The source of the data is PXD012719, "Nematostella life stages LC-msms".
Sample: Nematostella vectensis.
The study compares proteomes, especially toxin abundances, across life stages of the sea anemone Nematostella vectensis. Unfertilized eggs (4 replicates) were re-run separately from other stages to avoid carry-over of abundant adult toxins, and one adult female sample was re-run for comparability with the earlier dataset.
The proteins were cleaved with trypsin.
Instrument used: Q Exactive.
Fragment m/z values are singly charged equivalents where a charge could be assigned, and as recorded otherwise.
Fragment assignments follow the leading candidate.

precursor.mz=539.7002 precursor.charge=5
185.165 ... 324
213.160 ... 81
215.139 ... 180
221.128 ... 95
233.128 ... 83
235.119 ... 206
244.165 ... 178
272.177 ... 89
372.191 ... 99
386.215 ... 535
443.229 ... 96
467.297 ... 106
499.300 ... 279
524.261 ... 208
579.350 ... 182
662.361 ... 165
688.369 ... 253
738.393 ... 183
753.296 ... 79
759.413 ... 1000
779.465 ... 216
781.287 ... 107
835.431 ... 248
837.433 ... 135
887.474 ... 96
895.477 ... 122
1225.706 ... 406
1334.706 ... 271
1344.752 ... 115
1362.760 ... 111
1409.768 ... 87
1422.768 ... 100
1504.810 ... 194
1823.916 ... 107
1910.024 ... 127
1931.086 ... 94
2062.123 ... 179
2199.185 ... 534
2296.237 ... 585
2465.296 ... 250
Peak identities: 386.215 y_3, 499.300 y_4, 662.361 y_5, 759.413 y_6, 887.474 y_7, 1225.706 y_10, 1362.760 y_11, 1931.086 y_16, 2062.123 y_17, 2199.185 y_18, 2296.237 y_19, 213.160 b_2, 2465.296 y_20-NH3, 185.165 a_2, 235.119 internal-PH, 467.297 internal-PLKQ
Match: VLWPHMDIQVLHPLKQPYLPNR (99%)
Theoretical neutral mass: 2693.4628 Da
Backbone bonds with an ion: 12 of 21
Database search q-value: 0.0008
Source protein: EGF-like domain-containing protein (NEMVEDRAFT_v1g60176, A7RXU8)